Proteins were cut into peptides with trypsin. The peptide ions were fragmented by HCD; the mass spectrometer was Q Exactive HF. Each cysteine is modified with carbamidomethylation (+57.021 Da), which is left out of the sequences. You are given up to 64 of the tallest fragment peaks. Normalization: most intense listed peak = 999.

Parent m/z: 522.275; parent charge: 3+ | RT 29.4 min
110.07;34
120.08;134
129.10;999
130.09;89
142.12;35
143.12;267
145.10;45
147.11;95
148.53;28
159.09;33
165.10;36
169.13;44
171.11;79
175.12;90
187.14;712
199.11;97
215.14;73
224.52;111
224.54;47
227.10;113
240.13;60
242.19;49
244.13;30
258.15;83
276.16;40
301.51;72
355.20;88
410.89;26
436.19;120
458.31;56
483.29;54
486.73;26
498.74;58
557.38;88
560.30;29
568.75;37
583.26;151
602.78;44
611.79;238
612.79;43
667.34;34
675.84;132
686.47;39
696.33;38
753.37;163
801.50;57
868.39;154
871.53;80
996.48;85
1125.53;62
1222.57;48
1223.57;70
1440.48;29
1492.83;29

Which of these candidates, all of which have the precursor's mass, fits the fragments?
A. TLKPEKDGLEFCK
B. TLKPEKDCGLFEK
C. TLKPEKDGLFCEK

Option C: TLKPEKDGLFCEK. Ion matches (b and y): 12 for A, 11 for B and 14 for C.

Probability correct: 99%
Interpreted peaks: 120.08 immonium F, 129.10 y1-H2O, 130.09 y1-NH3, 143.12 int(GL-CO), 147.11 y1, 171.11 int(GL), 187.14 a2, 199.11 int(PE-CO), 215.14 b2, 227.10 int(PE), 242.19 int(LK), 244.13 int(KD), 258.15 y2-H2O, 276.16 y2, 355.20 int(KPE), 436.19 y3, 483.29 int(KPEK), 498.74 y8++, 583.26 y4, 602.78 y10-H2O++, 611.79 y10++, 667.34 y11-NH3++, 675.84 y11++, 696.33 y5, 753.37 y6, 868.39 y7, 996.48 y8, 1125.53 y9, 1222.57 y10, 1223.57 y10 isotope